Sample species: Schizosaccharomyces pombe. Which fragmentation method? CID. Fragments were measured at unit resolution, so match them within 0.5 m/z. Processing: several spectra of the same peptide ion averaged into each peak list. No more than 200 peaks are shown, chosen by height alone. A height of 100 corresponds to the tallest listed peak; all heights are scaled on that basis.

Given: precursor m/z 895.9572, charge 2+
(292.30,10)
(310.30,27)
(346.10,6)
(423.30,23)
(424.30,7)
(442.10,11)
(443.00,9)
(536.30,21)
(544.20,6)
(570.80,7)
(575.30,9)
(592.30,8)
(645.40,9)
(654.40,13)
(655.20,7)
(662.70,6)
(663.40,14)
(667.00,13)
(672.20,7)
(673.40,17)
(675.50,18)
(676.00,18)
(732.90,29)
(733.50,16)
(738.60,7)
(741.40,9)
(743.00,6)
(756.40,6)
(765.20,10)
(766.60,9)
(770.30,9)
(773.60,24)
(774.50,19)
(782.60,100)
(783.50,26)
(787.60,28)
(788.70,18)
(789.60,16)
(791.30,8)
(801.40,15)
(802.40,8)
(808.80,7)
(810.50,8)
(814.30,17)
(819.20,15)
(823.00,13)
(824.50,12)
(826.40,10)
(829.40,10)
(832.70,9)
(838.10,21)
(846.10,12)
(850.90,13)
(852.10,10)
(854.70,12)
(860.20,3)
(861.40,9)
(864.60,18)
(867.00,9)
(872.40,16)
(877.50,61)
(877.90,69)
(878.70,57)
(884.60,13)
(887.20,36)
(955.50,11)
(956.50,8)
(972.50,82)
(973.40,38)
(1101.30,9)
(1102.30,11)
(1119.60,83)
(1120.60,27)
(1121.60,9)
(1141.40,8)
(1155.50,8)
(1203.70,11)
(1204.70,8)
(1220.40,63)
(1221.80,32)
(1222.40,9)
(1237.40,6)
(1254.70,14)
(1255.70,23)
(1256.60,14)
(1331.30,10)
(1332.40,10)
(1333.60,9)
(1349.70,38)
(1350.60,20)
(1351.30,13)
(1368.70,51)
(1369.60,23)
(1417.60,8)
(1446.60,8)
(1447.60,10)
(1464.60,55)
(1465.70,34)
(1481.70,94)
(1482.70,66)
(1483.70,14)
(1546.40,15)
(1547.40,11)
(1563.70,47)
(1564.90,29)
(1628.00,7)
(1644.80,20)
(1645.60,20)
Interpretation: VQVDETFANNHLIYK
Estimated confidence: 0.99
PTMs: none; Chemical formula: C81H123N21O25; Share of listed intensity explained: 49%; Bonds covered: 11 of 14; Residues the ladder does not order: V1-Q2, E5-T6, A8-N9
Peaks accounted for: y2 or b3-17 = 310.30 | y3 = 423.30 | b4 = 442.10 | y4 = 536.30 | b6-18 = 654.40 | b6 = 672.20 | y5 = 673.40 | y11^2 = 675.50 | y13^2 = 782.60 | y6 = 787.60 | y6+i = 788.70 | b7-18 = 801.40 | b8-18 = 872.40 | precursor-18^2 = 887.20 | y8-17 = 955.50 | y8-17+i = 956.50 | y8 = 972.50 | y8+i = 973.40 | y9 = 1119.60 | y9+i = 1120.60 | b11 = 1255.70 | b11+i = 1256.60 | y11 = 1349.70 | b12 = 1368.70 | b12+i = 1369.60 | y12 = 1464.60 | y12+i = 1465.70 | b13 = 1481.70 | b13+i = 1482.70 | y13 = 1563.70 | b14 = 1644.80